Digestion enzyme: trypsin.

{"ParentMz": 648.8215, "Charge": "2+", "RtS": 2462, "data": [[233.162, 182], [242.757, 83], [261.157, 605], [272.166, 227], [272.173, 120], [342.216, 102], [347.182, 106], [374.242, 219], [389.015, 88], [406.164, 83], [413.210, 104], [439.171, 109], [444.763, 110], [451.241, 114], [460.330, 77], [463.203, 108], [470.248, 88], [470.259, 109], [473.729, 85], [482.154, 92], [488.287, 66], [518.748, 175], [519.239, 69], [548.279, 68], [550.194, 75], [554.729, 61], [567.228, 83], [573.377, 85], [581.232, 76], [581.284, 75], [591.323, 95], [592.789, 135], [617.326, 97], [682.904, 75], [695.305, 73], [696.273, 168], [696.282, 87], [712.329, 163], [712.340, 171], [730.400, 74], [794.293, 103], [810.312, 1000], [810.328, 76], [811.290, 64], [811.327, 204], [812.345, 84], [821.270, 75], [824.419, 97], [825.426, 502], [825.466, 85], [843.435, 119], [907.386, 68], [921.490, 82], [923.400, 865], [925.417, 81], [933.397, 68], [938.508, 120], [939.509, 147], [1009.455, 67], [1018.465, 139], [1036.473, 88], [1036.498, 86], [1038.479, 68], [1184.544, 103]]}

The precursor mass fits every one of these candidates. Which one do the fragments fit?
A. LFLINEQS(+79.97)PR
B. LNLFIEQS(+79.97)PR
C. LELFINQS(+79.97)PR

Pick A, LFLINEQS(+79.97)PR. b and y ions matched to peaks: 11 for A, 6 for B and 4 for C.

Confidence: 0.99
Peak identities:
233.162	a2
261.157	b2
272.173	y2
374.242	b3
413.210	y7-H3PO4++
439.171	y3
470.259	internal-LINE
488.287	internal-FLIN
518.748	y8++
550.194	y4-NH3
567.228	y4
696.273	y5
712.340	y6-H3PO4
730.400	b6
810.312	y6
825.426	y7-H3PO4
923.400	y7
938.508	y8-H3PO4
1018.465	y8-H2O
1036.473	y8